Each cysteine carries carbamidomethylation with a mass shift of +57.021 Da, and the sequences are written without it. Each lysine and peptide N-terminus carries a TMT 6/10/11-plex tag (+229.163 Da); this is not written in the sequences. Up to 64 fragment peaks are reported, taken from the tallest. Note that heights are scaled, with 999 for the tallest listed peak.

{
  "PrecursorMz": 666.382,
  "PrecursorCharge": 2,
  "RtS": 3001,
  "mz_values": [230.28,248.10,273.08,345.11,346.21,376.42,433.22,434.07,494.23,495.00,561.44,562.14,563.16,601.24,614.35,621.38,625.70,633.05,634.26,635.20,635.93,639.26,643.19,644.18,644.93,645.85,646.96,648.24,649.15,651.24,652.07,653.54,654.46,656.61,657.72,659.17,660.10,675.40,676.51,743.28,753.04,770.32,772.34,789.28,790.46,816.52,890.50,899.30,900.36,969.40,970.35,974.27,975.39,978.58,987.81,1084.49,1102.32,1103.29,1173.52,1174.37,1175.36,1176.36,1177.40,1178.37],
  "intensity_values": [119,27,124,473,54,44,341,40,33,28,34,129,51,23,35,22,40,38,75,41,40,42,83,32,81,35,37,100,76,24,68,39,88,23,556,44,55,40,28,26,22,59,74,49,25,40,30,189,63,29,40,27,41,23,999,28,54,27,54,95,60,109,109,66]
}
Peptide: DPTNLQ[+0.9840]GK (prob. 0.98)
Modified residues: deamidation on Q6
Cleavages seen: 6 of 7
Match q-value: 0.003
Residues whose order the peaks leave open: G7-K8
Peak identities: b1 345.11; y2 433.22; y2 iso1 434.07; y3 562.14; y3 iso1 563.16; b4-H2O 639.26; precursor-H2O++ 657.72; y4 675.40; b5 770.32; y5-NH3 772.34; y5 789.28; y5 iso1 790.46; y6 890.50; b6 899.30; b6 iso1 900.36; y7-H2O 969.40; y7 987.81

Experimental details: Species in the dataset: Homo sapiens and Mus musculus. Recorded for this sample: material: hippocampus; tmt channels: Ubqln2 knockout and wild type littermates mixed; method: TMT10-plex SPS-MS3, Orbitrap Fusion; fraction: 6. The protease used was trypsin. Fragmented using CID. Fragment m/z values are accurate only to about 0.5.